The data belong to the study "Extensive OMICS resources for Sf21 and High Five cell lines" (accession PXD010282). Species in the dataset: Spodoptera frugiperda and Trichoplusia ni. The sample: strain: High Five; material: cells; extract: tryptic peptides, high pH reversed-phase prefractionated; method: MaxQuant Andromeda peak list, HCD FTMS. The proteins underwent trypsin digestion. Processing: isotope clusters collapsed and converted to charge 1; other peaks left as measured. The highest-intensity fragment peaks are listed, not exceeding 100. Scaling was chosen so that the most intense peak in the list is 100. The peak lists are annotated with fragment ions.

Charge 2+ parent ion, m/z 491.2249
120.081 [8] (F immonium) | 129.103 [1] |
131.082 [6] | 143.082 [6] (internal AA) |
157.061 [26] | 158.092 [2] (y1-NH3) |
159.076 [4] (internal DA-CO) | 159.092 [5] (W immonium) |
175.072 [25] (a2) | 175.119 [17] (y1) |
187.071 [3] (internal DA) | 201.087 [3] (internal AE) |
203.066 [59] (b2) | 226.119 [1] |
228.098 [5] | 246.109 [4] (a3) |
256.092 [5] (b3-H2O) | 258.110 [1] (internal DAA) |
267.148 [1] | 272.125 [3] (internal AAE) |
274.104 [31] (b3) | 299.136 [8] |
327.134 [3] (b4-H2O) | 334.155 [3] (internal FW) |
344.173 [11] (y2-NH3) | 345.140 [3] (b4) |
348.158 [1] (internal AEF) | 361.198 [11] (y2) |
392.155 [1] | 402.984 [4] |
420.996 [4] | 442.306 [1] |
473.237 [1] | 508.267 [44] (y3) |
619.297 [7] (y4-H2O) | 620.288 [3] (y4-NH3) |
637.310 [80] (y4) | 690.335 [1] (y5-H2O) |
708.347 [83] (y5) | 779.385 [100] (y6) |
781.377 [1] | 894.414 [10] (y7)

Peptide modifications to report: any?
No.

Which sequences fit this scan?
SDAAEFWR
Confidence in the match: 0.99

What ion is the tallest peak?
Peak at m/z 779.385, assigned y6: the last 6 residues (AAEFWR), charge 1+.

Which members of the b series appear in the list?
b2, b3 and b4.

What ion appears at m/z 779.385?
The ion observed at m/z 779.385 is y6. It represents the last 6 residues (AAEFWR), charge 1+.

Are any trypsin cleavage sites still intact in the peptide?
No.